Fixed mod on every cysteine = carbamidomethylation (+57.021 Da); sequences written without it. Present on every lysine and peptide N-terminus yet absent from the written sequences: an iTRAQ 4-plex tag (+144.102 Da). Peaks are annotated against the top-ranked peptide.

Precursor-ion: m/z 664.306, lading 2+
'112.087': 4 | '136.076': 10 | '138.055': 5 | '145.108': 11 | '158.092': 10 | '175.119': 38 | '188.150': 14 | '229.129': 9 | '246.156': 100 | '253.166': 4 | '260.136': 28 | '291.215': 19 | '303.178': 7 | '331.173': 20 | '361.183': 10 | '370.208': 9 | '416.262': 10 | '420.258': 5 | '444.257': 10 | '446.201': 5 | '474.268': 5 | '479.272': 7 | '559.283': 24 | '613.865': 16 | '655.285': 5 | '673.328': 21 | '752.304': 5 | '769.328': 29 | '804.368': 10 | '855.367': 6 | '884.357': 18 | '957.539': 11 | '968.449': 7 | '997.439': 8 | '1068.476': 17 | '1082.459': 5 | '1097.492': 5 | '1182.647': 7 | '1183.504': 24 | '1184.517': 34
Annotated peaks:
- imm(R-NH3), 112.087
- imm(Y), 136.076
- cleaved tag, 145.108
- y1-NH3, 158.092
- y1, 175.119
- y2-NH3, 229.129
- y2, 246.156
- b1, 260.136
- a2, 303.178
- b2, 331.173
- y3, 361.183
- a3, 416.262
- b3, 444.257
- b4, 559.283
- y5, 655.285
- b5, 673.328
- y6-NH3, 752.304
- y6, 769.328
- b6, 804.368
- y7, 884.357
- y8, 997.439
- y9, 1068.476
- b8, 1082.459
Peptide call: DALDNMYDAR - 0.99
PTMs: only the fixed ones
Elemental formula: C52[13C]3H86N15[15N]O20S
Bonds covered: 9 of 9
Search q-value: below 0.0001

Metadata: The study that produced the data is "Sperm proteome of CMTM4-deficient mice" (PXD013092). Material from Mus musculus was analysed. Peptides were generated by digestion with trypsin. Acquisition was done on Q Exactive.